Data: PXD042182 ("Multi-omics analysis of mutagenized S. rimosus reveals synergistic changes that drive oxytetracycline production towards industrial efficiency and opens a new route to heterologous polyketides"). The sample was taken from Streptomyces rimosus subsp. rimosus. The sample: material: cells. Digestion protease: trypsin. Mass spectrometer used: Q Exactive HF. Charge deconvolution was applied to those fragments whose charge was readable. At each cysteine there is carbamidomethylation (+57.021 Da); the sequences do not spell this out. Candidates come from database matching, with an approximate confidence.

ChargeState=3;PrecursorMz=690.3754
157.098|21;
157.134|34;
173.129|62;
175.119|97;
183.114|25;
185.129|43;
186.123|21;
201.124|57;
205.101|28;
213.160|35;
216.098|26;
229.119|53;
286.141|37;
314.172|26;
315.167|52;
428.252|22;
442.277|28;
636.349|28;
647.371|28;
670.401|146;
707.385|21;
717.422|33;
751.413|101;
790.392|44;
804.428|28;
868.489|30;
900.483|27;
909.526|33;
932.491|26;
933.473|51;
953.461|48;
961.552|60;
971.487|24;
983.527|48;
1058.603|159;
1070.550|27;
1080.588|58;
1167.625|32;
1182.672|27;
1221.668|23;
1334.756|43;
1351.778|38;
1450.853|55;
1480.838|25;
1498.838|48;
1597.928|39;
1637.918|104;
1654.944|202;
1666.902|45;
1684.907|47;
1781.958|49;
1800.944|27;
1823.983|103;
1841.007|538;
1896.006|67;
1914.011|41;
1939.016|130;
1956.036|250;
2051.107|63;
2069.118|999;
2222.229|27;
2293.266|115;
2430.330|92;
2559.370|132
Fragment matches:
175.119: y1 +R
670.401: y5
983.527: y8 +PSE
1351.778: y11 +IVR
1450.853: y12 +V
1597.928: y13 +F
1654.944: y14 +G
1841.007: y16 +GE
1956.036: y17 +D
229.119: b2 +LD
286.141: b3 +G
1221.668: y10-NH3
1334.756: y11-NH3
717.422: y12-NH3++
1637.918: y14-NH3
1823.983: y16-NH3
1939.016: y17-NH3
201.124: a2
2069.118: precursor
Likeliest peptide: LDGEGFVIVRPSELRPER
Assignment confidence: 99%
Elemental formula: C91H149N27O28 | Mass error: -1.0 ppm | Backbone bonds with an ion: 10 of 17 | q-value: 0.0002 | Source protein: AIM24 family protein (SRIMR7_08645, A0ABY3YVZ0) | Taxon: Streptomyces rimosus | Measured neutral mass: 2068.104 Da | Order taken from the database: I8-R10, P11-E13, L14-E17